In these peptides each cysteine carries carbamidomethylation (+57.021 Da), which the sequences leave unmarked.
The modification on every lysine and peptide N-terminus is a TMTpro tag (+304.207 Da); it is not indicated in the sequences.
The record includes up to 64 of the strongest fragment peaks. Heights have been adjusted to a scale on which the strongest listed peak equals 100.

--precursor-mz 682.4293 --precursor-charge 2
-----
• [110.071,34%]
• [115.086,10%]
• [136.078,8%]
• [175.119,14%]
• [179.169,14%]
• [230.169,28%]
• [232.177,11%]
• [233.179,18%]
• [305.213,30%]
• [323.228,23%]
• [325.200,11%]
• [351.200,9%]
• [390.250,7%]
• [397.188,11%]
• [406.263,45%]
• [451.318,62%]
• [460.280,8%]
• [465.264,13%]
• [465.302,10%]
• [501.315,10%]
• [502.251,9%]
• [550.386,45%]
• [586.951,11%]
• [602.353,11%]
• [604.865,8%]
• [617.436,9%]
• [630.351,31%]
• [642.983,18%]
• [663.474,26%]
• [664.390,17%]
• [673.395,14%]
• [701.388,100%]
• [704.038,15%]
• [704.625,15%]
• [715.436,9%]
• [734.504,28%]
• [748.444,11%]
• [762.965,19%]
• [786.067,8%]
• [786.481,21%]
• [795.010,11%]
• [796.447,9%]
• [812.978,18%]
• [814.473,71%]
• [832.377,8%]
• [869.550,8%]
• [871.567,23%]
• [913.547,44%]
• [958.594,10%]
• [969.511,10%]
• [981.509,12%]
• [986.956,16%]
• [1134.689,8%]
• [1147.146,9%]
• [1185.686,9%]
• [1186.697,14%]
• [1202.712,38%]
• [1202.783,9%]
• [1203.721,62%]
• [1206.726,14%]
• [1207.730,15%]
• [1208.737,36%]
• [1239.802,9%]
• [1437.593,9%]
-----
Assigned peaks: [(451.318, "y1"), (550.386, "y2"), (663.474, "y3"), (734.504, "y4"), (871.567, "y5"), (958.594, "y6"), (406.263, "b1"), (630.351, "b3"), (701.388, "b4"), (351.200, "b4(2+)"), (814.473, "b5"), (913.547, "b6"), (465.302, "a2"), (602.353, "a3"), (673.395, "a4"), (786.481, "a5"), (110.071, "immonium H"), (305.213, "cleaved tag")]
ID: TSHAIVK (0.99)
PTMs: only the fixed ones | Precursor mass error: -2.9 ppm | Intensity explained: 48% | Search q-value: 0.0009 | From protein: Neurofilament medium polypeptide (NEFM, P07197) | Location: 904-910 | Neutral mass: 1362.844 Da

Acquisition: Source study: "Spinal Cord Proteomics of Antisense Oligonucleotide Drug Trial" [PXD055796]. organism=Homo sapiens. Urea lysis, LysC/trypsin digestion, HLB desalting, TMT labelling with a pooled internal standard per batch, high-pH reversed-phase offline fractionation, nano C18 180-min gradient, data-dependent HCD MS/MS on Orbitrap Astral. Experimental condition: run type: fraction series; material: spinal cord tissue; extract: high-pH reversed-phase peptide fraction; fraction: 05. Protease: trypsin. The mass spectrometer used was Orbitrap Astral, with HCD as the fragmentation method.